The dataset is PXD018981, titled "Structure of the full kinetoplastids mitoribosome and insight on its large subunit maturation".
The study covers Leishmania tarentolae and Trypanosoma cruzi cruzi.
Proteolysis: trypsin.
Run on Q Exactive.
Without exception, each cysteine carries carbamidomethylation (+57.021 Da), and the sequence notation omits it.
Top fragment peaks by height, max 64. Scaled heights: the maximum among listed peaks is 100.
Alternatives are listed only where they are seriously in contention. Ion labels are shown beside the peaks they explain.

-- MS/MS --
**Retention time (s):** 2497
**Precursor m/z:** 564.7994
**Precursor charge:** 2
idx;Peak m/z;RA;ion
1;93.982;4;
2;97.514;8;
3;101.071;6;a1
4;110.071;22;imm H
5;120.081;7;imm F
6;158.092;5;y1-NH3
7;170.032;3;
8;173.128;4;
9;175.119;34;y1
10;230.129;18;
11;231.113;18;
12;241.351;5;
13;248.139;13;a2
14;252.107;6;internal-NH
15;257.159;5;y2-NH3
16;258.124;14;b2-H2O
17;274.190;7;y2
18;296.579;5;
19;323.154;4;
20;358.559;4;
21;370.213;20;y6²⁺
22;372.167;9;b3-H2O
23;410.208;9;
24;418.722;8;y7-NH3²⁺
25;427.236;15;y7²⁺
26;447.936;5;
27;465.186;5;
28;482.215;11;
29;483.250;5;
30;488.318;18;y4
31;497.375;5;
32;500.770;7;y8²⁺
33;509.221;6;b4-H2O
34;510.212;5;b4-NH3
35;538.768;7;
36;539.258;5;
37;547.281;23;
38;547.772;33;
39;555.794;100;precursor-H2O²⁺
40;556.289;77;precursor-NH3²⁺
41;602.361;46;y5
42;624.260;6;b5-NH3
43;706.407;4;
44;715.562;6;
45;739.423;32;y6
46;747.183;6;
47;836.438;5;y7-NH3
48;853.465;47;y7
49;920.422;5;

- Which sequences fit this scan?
  QFNHNTLVR
Estimated probability: 0.99